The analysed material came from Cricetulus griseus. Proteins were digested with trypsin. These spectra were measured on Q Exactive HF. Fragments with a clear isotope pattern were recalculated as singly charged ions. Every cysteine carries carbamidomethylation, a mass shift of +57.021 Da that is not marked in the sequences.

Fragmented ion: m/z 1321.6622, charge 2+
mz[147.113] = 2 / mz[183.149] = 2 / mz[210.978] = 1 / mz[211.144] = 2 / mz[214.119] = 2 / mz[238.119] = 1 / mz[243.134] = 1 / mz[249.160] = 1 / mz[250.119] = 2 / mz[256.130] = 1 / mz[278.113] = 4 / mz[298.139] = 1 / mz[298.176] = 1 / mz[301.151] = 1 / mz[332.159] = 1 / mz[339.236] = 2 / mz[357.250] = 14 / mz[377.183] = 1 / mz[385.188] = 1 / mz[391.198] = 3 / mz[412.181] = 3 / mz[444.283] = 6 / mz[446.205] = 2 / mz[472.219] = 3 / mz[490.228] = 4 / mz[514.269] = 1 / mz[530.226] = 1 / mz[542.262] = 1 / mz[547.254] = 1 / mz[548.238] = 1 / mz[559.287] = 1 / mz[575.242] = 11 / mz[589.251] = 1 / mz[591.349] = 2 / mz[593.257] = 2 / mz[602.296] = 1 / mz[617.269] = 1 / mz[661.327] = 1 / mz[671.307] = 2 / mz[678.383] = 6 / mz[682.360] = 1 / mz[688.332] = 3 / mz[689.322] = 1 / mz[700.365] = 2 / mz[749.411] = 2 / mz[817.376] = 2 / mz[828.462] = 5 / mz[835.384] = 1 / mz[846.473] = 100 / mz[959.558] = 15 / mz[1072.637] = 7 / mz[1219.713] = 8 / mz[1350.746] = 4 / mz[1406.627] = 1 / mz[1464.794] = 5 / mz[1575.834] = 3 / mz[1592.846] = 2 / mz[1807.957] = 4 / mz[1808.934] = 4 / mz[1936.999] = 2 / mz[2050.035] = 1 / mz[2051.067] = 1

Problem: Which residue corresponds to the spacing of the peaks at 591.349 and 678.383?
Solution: Observed 87.034, residue mass 87.032, matched to serine (S).

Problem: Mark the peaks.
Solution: 147.11: y1, 357.25: y3, 444.28: y4, 591.35: y5, 678.38: y6, 749.41: y7, 846.47: y8, 959.56: y9, 1072.64: y10, 1219.71: y11, 1350.75: y12, 1464.79: y13, 1592.85: y14, 1807.96: y16, 1937.00: y17, 593.26: b5, 835.38: b7, 828.46: y8-H2O, 1575.83: y14-NH3, 298.14: b3-H2O, 412.18: b4-H2O, 575.24: b5-H2O, 688.33: b6-H2O, 689.32: b6-NH3, 817.38: b7-H2O, 183.15: int. IP-CO, 211.14: int. IP, 214.12: int. VN, 238.12: int. PAS-H2O, 243.13: int. LE, 250.12: int. NY-CO, 256.13: int. PAS, 278.11: int. NY, 298.18: int. SPL, 301.15: int. SVN, 332.16: int. FSP, 377.18: int. VNY, 391.20: int. NYL, 490.23: int. PASFS

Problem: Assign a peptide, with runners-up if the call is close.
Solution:
1. ESVNYLESQQNMFLIPASFSPLK 99%

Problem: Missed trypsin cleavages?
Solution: No missed sites.

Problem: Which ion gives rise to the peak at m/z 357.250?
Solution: That peak, m/z 357.250, is y3: the last 3 residues (PLK), charge 1+.

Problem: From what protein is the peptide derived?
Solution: Nipsnap homolog 3B (LOC100760938, A0A8C2MY18), residues 225 to 247; it is shared, with other genes numbering 1.